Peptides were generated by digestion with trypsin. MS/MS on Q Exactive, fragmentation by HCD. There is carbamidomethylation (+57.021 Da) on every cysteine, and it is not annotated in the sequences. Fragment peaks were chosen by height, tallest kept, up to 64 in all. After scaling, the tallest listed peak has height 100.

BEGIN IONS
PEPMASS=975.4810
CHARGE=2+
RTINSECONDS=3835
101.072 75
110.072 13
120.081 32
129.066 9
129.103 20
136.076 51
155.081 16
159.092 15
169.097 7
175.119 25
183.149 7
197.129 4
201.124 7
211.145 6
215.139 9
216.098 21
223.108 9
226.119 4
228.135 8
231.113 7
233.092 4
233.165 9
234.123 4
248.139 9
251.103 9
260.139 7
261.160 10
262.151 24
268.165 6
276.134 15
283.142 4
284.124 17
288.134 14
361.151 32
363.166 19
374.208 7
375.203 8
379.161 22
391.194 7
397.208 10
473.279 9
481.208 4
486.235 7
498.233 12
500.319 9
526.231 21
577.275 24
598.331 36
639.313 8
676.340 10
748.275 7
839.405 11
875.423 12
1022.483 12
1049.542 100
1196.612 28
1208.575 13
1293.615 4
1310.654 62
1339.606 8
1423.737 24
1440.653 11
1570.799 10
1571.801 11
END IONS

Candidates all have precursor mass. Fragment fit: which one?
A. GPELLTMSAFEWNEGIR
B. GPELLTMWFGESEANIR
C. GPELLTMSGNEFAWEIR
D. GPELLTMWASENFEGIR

It's B: GPELLTMWFGESEANIR.

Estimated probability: 95%
Peaks accounted for: y1 175.119, y4 473.279, y8 875.423, y9 1022.483, y10 1208.575, y11 1339.606, y12 1440.653, b2 155.081, b3 284.124, b4 397.208, imm F 120.081, imm W 159.092
Likely interfering peptide: YSQFINFPIYVWESR (2+), giving b2 251.103, y2 262.151, b3 379.161, y3 391.194, b4 526.231, y4 577.275, b5 639.313, y5 676.340, y6 839.405, y8 1049.542, y9 1196.612, y10 1310.654, y11 1423.737, y12 1570.799